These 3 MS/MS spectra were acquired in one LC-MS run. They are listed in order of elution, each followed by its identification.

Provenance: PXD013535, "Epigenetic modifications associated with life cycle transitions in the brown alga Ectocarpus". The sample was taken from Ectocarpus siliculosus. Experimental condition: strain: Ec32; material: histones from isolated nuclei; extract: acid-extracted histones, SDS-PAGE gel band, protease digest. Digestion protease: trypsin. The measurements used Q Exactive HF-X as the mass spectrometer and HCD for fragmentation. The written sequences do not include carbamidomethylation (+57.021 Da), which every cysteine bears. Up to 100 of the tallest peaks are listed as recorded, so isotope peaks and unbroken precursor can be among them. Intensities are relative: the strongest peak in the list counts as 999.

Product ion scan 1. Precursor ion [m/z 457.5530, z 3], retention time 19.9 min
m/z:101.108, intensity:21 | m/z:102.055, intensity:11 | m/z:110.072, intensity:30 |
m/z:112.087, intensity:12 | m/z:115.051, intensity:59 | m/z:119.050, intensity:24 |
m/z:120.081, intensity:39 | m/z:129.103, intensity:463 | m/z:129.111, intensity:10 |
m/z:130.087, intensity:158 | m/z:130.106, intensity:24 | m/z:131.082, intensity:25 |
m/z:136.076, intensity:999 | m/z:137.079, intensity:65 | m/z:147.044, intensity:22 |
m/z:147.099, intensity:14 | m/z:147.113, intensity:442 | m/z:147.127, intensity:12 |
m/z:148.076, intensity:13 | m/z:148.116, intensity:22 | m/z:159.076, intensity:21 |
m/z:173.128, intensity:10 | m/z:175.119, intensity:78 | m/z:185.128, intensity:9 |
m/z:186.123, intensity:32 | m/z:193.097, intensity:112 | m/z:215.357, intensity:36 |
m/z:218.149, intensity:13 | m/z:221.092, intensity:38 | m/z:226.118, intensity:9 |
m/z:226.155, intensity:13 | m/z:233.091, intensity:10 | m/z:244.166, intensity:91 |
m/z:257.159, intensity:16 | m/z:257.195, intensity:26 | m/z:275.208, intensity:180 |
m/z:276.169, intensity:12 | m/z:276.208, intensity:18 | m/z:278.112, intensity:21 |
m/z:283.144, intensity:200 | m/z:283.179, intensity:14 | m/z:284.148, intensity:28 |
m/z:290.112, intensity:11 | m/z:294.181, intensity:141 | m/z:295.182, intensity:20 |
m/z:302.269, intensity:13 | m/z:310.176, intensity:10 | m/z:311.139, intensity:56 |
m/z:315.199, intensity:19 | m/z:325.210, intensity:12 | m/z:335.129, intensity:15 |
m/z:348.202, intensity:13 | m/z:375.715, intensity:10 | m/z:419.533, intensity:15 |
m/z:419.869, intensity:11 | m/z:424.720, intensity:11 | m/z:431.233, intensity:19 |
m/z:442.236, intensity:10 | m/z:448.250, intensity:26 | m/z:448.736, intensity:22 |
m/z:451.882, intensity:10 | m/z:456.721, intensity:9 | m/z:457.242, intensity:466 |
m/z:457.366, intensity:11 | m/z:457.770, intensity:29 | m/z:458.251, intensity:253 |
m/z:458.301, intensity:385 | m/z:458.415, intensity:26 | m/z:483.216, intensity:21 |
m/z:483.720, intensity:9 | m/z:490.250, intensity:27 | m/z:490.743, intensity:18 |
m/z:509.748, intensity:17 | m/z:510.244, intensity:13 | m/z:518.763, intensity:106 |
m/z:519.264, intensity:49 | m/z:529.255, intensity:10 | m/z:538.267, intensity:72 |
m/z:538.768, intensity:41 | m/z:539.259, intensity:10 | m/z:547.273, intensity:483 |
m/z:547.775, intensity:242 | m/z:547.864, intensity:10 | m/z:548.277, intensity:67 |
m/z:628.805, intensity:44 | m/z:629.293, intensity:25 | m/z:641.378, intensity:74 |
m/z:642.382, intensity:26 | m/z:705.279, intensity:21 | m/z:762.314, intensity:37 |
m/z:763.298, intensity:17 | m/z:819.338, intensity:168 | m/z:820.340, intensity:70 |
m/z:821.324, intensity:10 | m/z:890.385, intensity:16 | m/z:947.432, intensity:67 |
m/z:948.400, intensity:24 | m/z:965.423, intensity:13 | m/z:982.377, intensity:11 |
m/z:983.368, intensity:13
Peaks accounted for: 147.113 = y1; 275.208 = y2; 375.715 = y6 2+; 490.250 = y9 2+; 518.763 = y10 2+; 547.273 = y11 2+; 628.805 = y12 2+; 115.051 = b2; 278.112 = b3; 335.129 = b4; 129.103 = y1-H2O; 130.087 = y1-NH3; 257.195 = y2-H2O; 424.720 = y7-NH3 2+; 538.267 = y11-H2O 2+; 451.882 = parent-NH3 3+; 193.097 = int. GY-CO; 221.092 = int. GY; 101.108 = imm K; 112.087 = imm R-NH3; 120.081 = imm F; 136.076 = imm Y; 130.106 = y1-H2O isotope; 137.079 = imm Y isotope; 148.116 = y1 isotope; 276.208 = y2 isotope; 519.264 = y10 2+ isotope; 538.768 = y11-H2O 2+ isotope; 547.775 = y11 2+ isotope; 548.277 = y11 2+ 2nd isotope
Best hit: GGYGGGGDRFGDKK - very strong
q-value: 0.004; Protein's organism: Ectocarpus siliculosus

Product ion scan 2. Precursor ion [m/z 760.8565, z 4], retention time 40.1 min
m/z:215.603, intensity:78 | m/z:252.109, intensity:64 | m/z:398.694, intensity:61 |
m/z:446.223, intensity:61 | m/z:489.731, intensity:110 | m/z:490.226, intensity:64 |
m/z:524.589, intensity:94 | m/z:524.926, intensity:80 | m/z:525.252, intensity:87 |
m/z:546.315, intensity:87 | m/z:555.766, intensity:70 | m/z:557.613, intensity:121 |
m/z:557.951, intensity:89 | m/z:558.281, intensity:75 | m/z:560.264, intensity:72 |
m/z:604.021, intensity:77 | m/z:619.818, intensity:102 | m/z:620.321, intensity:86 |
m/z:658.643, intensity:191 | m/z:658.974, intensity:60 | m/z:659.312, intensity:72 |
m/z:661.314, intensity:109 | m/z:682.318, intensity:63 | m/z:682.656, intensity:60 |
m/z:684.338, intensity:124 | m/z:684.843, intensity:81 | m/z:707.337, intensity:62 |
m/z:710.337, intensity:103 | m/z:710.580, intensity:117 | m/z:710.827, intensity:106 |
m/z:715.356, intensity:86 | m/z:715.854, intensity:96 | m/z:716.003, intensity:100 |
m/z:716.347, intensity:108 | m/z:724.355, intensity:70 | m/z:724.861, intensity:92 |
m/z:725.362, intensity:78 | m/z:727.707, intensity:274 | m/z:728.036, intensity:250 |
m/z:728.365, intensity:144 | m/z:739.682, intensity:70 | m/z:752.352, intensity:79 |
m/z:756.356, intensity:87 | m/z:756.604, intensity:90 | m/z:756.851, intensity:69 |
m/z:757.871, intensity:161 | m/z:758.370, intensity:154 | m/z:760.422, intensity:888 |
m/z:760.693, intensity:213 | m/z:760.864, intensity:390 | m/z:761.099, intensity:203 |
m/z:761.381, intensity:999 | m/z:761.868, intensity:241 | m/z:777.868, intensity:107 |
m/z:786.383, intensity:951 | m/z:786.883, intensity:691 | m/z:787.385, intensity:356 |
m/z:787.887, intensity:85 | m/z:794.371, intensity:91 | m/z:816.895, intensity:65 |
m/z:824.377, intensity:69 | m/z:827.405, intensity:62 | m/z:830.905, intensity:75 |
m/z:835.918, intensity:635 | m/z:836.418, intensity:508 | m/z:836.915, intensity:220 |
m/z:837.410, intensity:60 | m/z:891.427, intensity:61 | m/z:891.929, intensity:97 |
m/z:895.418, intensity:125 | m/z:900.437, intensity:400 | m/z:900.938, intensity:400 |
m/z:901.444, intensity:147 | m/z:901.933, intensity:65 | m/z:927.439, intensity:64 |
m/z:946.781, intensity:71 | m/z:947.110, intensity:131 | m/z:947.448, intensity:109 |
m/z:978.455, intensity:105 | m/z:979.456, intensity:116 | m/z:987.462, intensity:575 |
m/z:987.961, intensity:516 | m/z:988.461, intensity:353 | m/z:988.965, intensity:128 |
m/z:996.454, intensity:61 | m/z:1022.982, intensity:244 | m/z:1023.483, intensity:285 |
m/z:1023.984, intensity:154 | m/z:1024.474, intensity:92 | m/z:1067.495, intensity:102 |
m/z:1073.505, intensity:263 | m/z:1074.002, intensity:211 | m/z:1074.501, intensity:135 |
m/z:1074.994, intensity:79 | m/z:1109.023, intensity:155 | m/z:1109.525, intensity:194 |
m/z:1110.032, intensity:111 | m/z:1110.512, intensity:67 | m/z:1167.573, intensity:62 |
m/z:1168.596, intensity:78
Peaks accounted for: 546.315 = y4; 1110.512 = y9; 555.766 = y9 2+; 619.818 = y10 2+; 684.338 = y11 2+; 757.871 = y12 2+; 786.383 = y13 2+; 524.589 = y13 3+; 835.918 = y14 2+; 557.613 = y14 3+; 987.462 = y16 2+; 658.643 = y16 3+; 1022.982 = y17 2+; 682.318 = y17 3+; 1073.505 = y18 2+; 716.003 = y18 3+; 1109.023 = y19 2+; 739.682 = y19 3+; 946.781 = y24 3+; 710.337 = y24 4+; 446.223 = b4; 560.264 = b5; 661.314 = b6; 824.377 = b7; 895.418 = b8; 996.454 = b9; 1067.495 = b10; 715.356 = y6-NH3; 777.868 = y13-NH3 2+; 827.405 = y14-NH3 2+; 978.455 = b9-H2O; 489.731 = b9-H2O 2+; 490.226 = b9-NH3 2+; 525.252 = b10-H2O 2+; 756.356 = parent-H2O 4+; 756.604 = parent-NH3 4+; 524.926 = y13 3+ isotope; 557.951 = y14 3+ isotope; 558.281 = y14 3+ 2nd isotope; 620.321 = y10 2+ isotope; 658.974 = y16 3+ isotope; 659.312 = y16 3+ 2nd isotope; 682.656 = y17 3+ isotope; 684.843 = y11 2+ isotope; 756.851 = parent-NH3 4+ isotope; 758.370 = y12 2+ isotope; 786.883 = y13 2+ isotope; 787.385 = y13 2+ 2nd isotope; 787.887 = y13 2+ 3rd isotope; 836.418 = y14 2+ isotope; 836.915 = y14 2+ 2nd isotope; 837.410 = y14 2+ 3rd isotope; 947.110 = y24 3+ isotope; 947.448 = y24 3+ 2nd isotope; 979.456 = b9-H2O isotope; 987.961 = y16 2+ isotope; 988.461 = y16 2+ 2nd isotope; 988.965 = y16 2+ 3rd isotope; 1023.483 = y17 2+ isotope; 1023.984 = y17 2+ 2nd isotope; 1074.002 = y18 2+ isotope; 1074.501 = y18 2+ 2nd isotope; 1074.994 = y18 2+ 3rd isotope; 1109.525 = y19 2+ isotope; 1110.032 = y19 2+ 2nd isotope
Best hit: TTKDNTYATACE(me)VGFEKYNTADRTNR - very strong
Protein's organism: Ectocarpus siliculosus

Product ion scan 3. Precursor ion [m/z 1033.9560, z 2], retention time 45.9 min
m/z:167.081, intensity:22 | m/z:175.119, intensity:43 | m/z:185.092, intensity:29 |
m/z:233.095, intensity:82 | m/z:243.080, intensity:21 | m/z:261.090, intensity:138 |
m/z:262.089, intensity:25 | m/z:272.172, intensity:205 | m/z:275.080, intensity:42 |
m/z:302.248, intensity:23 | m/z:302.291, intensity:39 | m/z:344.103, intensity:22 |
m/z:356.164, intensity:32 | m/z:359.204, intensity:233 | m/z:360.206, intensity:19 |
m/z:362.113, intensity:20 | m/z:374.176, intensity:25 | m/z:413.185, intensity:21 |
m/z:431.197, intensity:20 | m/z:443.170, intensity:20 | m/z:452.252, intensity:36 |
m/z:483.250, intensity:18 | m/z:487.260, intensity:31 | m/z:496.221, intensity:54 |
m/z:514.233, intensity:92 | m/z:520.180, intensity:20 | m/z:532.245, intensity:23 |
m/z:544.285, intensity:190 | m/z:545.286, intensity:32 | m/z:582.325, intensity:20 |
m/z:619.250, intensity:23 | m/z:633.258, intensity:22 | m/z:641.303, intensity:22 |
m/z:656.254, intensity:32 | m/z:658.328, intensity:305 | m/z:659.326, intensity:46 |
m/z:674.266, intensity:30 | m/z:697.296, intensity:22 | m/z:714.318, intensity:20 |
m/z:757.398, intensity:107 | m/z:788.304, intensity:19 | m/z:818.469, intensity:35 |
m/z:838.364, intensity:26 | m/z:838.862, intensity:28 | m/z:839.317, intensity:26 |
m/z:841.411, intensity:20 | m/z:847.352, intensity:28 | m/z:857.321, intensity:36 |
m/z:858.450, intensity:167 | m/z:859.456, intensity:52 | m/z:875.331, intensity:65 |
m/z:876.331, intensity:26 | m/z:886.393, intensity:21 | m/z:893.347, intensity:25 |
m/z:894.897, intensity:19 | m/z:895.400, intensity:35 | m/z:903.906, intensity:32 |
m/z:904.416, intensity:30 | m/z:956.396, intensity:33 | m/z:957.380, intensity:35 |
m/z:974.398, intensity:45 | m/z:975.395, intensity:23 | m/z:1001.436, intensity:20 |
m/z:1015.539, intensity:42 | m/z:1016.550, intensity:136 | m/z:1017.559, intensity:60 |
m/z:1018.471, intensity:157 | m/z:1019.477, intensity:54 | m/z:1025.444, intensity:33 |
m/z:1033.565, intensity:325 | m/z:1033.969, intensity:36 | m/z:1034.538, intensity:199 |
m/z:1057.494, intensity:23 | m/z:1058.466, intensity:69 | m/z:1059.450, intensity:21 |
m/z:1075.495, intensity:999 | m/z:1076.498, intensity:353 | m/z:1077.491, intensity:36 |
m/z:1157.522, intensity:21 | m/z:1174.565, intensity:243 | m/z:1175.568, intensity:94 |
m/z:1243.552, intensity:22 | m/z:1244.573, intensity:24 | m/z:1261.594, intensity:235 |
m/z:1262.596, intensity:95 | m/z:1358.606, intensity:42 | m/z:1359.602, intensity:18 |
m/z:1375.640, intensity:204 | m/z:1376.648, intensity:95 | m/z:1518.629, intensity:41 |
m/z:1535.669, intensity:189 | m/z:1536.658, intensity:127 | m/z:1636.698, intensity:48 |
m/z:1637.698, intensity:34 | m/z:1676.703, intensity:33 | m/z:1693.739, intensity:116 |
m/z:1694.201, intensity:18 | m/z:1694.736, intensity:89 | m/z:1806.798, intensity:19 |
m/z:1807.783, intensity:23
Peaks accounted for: 175.119 = y1; 272.172 = y2; 359.204 = y3; 487.260 = y4; 544.285 = y5; 658.328 = y6; 757.398 = y7; 858.450 = y8; 1018.471 = y9; 1075.495 = y10; 1174.565 = y11; 1261.594 = y12; 1375.640 = y13; 1535.669 = y14; 1636.698 = y15; 1693.739 = y16; 1806.798 = y17; 903.906 = y17 2+; 261.090 = b2; 374.176 = b3; 431.197 = b4; 532.245 = b5; 893.347 = b8; 641.303 = y6-NH3; 841.411 = y8-NH3; 1001.436 = y9-NH3; 1057.494 = y10-H2O; 1058.466 = y10-NH3; 1157.522 = y11-NH3; 1244.573 = y12-NH3; 1358.606 = y13-NH3; 1518.629 = y14-NH3; 1676.703 = y16-NH3; 838.364 = y16-H2O 2+; 894.897 = y17-H2O 2+; 895.400 = y17-NH3 2+; 243.080 = b2-H2O; 356.164 = b3-H2O; 413.185 = b4-H2O; 514.233 = b5-H2O; 674.266 = b6-H2O; 788.304 = b7-H2O; 875.331 = b8-H2O; 974.398 = b9-H2O; 233.095 = a2; 1025.444 = parent-NH3 2+; 167.081 = int. SP-H2O; 185.092 = int. SP; 275.080 = int. CN; 344.103 = int. CNS-H2O; 362.113 = int. CNS; 360.206 = y3 isotope; 545.286 = y5 isotope; 659.326 = y6 isotope; 838.862 = y16-H2O 2+ isotope; 859.456 = y8 isotope; 876.331 = b8-H2O isotope; 904.416 = y17 2+ isotope; 975.395 = b9-H2O isotope; 1019.477 = y9 isotope; 1076.498 = y10 isotope; 1175.568 = y11 isotope; 1262.596 = y12 isotope; 1359.602 = y13-NH3 isotope; 1376.648 = y13 isotope; 1637.698 = y15 isotope; 1694.736 = y16 isotope
Best hit: EMLGTCNSVGCTVNGQSPR - very strong
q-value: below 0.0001; Protein's organism: Ectocarpus siliculosus